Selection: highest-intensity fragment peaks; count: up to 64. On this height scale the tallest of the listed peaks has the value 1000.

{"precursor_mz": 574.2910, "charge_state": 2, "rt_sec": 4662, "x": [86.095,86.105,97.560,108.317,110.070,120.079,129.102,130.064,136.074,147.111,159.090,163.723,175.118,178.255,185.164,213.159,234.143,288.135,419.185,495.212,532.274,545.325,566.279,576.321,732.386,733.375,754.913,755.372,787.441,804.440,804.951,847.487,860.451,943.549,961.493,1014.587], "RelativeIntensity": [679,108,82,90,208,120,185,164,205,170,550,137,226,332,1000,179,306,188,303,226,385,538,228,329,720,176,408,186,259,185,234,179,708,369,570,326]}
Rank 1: WTQSLLEDR
Reliability: 99%
PTMs: none | Elemental formula: C50H78N14O17 | Precursor mass error: +0.4 ppm | Explained intensity: 38% | Bonds covered: 6 of 8 | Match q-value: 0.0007 | Neutral mass: 1146.567 Da
Fragment assignments: 86.095 [imm. L/I], 159.090 [imm. W], 175.118 [y1], 288.135 [b2], 419.185 [y3], 532.274 [y4], 732.386 [y6], 860.451 [y7], 961.493 [y8]

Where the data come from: Experimental condition: organism: Saccharomyces cerevisiae. Proteolytic enzyme: trypsin. How were the ions fragmented? By HCD.